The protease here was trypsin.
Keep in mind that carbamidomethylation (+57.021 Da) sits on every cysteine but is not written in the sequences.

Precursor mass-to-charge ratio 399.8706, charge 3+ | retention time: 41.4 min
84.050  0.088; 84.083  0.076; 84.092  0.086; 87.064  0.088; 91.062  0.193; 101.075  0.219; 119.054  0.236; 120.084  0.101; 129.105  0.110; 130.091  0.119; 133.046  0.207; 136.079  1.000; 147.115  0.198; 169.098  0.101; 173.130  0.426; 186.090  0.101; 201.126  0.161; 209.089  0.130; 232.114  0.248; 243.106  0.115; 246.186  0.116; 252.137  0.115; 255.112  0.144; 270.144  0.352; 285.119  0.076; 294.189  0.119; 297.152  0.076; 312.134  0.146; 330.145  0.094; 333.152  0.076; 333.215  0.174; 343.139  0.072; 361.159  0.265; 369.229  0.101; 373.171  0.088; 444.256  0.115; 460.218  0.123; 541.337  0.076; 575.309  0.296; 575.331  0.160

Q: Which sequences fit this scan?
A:
* TVCVYGGQSVK (99%)

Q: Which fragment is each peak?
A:
84.083	immonium K-NH3
129.105	y1-H2O
136.079	immonium Y
147.115	y1
173.130	a2
201.126	b2
246.186	y2
330.145	int(GGQS)
333.152	a3
333.215	y3
343.139	b3-H2O
361.159	b3
444.256	y4-NH3
460.218	b4
575.309	y6

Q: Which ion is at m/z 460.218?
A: The ion at m/z 460.218 is b4, corresponding to the first 4 residues (TVCV), charge 1+.

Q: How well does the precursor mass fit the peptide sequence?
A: We calculate m/z 399.8693, so the error is +3.3 ppm.